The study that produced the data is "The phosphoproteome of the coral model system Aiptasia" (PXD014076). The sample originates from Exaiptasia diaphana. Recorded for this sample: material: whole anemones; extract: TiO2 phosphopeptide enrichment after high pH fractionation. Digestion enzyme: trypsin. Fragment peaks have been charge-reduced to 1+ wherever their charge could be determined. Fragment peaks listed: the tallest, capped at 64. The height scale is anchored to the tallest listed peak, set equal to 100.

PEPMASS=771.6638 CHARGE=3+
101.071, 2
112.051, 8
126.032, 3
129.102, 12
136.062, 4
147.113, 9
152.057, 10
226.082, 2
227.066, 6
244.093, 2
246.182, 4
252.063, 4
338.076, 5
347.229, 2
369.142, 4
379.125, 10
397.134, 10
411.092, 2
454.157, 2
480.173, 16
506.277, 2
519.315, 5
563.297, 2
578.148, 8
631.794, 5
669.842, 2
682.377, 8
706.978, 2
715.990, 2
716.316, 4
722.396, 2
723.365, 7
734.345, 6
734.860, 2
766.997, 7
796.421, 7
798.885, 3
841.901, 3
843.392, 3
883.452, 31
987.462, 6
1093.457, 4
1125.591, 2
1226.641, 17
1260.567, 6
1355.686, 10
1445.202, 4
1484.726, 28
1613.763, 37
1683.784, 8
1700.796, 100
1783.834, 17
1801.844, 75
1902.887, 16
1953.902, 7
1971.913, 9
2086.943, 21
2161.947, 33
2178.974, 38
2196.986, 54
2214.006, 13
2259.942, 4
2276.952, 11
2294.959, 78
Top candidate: QDS[Phospho]TTSEEETNKSNYTATVK
Confidence: 50%
Competing matches: QDSTTS[Phospho]EEETNKSNYTATVK (prob. 45%)
The doubt is over which residue is modified.
Observed mass: 2311.970 Da
Ion assignments (top candidate): [(101.071, "a1"), (129.102, "y1-H2O"), (147.113, "y1"), (226.082, "b2-H2O"), (227.066, "b2-NH3"), (244.093, "b2"), (246.182, "y2"), (347.229, "y3"), (411.092, "b3"), (506.277, "y9++"), (519.315, "y5"), (563.297, "y10++"), (682.377, "y6"), (734.345, "y13-NH3++"), (796.421, "y7"), (841.901, "y15-H2O++"), (883.452, "y8"), (1125.591, "y10"), (1226.641, "y11"), (1355.686, "y12"), (1484.726, "y13"), (1613.763, "y14"), (1683.784, "y15-NH3"), (1700.796, "y15"), (1783.834, "y16-H2O"), (1801.844, "y16"), (1902.887, "y17"), (1971.913, "y18-H3PO4"), (2086.943, "y19-H3PO4")]